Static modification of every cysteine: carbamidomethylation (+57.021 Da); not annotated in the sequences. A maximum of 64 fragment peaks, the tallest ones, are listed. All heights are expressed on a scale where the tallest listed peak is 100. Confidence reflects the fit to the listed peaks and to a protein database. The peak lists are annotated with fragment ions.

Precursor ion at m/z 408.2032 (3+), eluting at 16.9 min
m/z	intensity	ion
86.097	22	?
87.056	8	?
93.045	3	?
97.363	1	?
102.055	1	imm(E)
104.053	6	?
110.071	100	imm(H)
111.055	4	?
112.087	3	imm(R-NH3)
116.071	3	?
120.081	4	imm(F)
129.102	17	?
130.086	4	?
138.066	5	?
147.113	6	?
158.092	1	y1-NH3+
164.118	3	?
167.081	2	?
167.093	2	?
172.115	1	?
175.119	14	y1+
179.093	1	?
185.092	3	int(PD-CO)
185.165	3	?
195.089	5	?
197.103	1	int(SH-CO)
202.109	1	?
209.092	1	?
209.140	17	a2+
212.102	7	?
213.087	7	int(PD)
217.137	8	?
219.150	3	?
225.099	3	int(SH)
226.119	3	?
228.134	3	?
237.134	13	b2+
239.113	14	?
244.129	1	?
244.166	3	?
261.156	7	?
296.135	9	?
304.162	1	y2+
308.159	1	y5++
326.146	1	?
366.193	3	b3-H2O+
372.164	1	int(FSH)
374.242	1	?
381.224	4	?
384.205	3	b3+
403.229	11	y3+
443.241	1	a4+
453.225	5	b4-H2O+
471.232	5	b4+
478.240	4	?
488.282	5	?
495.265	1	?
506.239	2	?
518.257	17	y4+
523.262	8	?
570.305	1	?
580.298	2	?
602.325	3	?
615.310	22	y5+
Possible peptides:
1) HVFSHPDVER (0.99)
Formula: C54H79N17O16
Monoisotopic mass: 1221.5891 Da
Error: -1.1 ppm
Share of listed intensity explained: 56%
Bonds covered: 8 of 9
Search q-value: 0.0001
From protein: Deoxyguanosinetriphosphate triphosphohydrolase (dgt, P15723)
Residues: 389-398
Protein's organism: Escherichia coli
Neutral mass: 1221.588 Da
Residues the ladder does not order: H1-V2

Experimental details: The sample was sourced from Escherichia coli. Recorded for this sample: run type: fraction series; material: cells; pool: peptides of all growth temperatures (37°C and 42°C); extract: high pH reversed-phase peptide fraction. For digestion, trypsin was used. The spectra were recorded on Q Exactive.